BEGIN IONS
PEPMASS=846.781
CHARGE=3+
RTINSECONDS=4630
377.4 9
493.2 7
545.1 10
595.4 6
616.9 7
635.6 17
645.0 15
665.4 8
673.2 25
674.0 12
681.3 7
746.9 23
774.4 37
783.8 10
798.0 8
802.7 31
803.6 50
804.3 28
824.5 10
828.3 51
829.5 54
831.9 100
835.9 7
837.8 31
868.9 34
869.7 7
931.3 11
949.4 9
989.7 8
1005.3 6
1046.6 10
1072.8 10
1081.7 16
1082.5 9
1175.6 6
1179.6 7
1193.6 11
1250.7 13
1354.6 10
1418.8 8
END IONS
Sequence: VLR(+6)PPGGGSNFSLGFDEPAEQPVR(+6) - 0.90
PTMs: a heavy SILAC label on R3 and a heavy SILAC label on R24 | Calculated mass: 2537.3065 Da | Share of listed intensity explained: 32% | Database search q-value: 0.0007 | Organism: Mus musculus
Annotated peaks: 377.4 y3 | 545.1 b11^2+ | 616.9 y11-H2O^2+ | 645.0 b13^2+ | 673.2 b14^2+ or y12-H2O^2+ | 746.9 b15^2+ | 802.7 y7 | 804.3 b16^2+ | 868.9 b17^2+ | 1046.6 y9 | 1081.7 b21^2+ | 1179.6 b23^2+ | 1193.6 y10 | 1250.7 y11

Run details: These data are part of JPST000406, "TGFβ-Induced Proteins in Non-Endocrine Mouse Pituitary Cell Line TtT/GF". Species sampled: Mus musculus. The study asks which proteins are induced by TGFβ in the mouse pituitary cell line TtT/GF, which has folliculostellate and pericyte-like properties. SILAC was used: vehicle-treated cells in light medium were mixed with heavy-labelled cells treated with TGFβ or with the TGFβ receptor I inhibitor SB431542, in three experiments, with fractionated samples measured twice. The sample: strain: TtT/GF; material: cultured cells; silac mix: vehicle (light) and SB431542 TGFβ receptor I inhibitor (heavy); fraction: fraction 6. The proteins had been digested by trypsin. MS/MS acquired on LTQ Orbitrap. Fragment m/z values are accurate only to about 0.5.